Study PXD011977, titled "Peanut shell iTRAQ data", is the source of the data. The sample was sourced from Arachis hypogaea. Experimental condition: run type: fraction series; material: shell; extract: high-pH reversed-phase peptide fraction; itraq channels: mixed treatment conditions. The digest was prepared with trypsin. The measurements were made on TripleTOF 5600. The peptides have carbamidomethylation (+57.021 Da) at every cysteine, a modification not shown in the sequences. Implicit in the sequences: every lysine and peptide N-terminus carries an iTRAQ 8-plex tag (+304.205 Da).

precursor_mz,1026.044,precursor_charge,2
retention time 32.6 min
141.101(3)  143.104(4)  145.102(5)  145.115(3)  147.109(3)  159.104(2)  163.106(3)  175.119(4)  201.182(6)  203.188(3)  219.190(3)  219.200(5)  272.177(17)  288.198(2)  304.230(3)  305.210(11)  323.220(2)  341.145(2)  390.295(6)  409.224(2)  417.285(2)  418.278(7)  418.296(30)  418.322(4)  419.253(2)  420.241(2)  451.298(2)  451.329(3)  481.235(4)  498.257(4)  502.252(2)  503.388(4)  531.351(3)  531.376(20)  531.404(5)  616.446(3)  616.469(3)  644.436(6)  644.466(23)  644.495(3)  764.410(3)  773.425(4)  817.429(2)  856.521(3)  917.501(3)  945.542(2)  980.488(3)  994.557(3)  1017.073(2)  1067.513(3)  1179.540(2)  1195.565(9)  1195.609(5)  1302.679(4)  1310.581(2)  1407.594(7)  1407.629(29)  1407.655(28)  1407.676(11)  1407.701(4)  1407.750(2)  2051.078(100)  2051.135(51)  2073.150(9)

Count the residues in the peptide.
15 residues in total.

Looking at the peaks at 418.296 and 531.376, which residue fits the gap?
A residue mass of 113.084, that of leucine or isoleucine (L/I), matches the observed gap of 113.080.

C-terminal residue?
It is arginine (R).

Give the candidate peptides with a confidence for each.
ILLPDQSYGVYPEPR
Posterior probability: 99%

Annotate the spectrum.
175.12 y1
305.21 intact tag
341.15 internal PDQ
390.30 a1
418.30 b1
481.24 y4-NH3
498.26 y4
503.39 a2
531.38 b2
616.47 a3
644.47 b3
817.43 y7
980.49 y8
1017.07 precursor-H2O(2+)
1067.51 y9
1195.57 y10
1310.58 y11
1407.66 y12